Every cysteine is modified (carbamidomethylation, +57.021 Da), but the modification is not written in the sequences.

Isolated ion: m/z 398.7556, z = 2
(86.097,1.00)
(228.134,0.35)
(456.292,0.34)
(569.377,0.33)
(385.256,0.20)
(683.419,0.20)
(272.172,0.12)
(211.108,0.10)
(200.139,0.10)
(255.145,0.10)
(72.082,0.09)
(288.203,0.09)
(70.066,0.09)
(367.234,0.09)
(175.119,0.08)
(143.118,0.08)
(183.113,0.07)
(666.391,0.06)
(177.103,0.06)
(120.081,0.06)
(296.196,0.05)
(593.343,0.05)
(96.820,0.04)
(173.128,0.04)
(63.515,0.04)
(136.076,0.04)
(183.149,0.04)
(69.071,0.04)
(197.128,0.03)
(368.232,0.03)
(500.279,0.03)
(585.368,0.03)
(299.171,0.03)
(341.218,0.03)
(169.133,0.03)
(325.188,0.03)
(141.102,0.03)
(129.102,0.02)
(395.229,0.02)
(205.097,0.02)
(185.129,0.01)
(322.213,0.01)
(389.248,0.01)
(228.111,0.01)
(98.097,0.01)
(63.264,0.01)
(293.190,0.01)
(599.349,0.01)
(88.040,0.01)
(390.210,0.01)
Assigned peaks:
ion	m/z
y1	175.12
y2	288.20
y3	385.26
y6	683.42
b3	299.17
y3-NH3	368.23
y6-NH3	666.39
b4-NH3	395.23
imm. P	70.07
imm. L/I	86.10
Plausible peptides:
* LQGLPLR - strong
Mods: none
Elemental formula: C36H65N11O9
Calculated mass: 795.4967 Da
Precursor error: -0.0 ppm
Intensity explained: 41%
Residues the ladder does not order: Q2-G3

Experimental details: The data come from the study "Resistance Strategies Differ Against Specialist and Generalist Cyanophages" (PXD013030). Sample conditions: organism: Synechococcus; treatment: uninfected. Digestion: trypsin. The measurements used Q Exactive as the mass spectrometer and HCD for fragmentation.